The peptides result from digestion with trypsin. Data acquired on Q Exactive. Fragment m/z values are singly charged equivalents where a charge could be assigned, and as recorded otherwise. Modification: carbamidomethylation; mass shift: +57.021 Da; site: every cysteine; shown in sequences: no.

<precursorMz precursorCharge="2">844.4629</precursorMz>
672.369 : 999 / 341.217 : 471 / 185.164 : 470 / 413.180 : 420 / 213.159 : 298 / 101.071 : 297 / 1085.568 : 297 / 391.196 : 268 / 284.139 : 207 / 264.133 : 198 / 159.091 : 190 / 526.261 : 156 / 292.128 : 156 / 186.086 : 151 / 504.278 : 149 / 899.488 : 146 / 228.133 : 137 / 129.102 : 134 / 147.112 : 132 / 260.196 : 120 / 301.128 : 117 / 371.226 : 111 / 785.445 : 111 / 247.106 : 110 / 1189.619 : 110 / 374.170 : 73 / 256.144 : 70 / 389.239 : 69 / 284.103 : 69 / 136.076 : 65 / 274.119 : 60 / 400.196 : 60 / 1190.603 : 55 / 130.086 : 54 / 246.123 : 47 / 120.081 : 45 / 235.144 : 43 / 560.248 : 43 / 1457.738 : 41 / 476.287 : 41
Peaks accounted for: imm. Q = 101.071, y1-H2O = 129.102, y1-NH3 = 130.086, imm. Y = 136.076, y1 = 147.112, imm. W = 159.091, a2 = 185.164, b2 = 213.159, int VQ = 228.133, int PW-CO = 256.144, y2 = 260.196, int QY-CO = 264.133, int PW = 284.139, int QY = 292.128, int WN = 301.128, b3 = 341.217, y3-H2O = 371.226, y3 = 389.239, int VQY = 391.196, int VWN = 400.196, int PWE = 413.180, a4 = 476.287, b4 = 504.278, int IPWE = 526.261, y5 = 672.369, y6 = 785.445, y7 = 899.488, y8 = 1085.568, y11-H2O = 1457.738
Call: LVQYVWNIPWEIK
P(correct): 0.99
Explained intensity: 88% | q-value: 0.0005 | Observed mass: 1686.911 Da | Order not shown by the fragments: L1-V2, P9-W10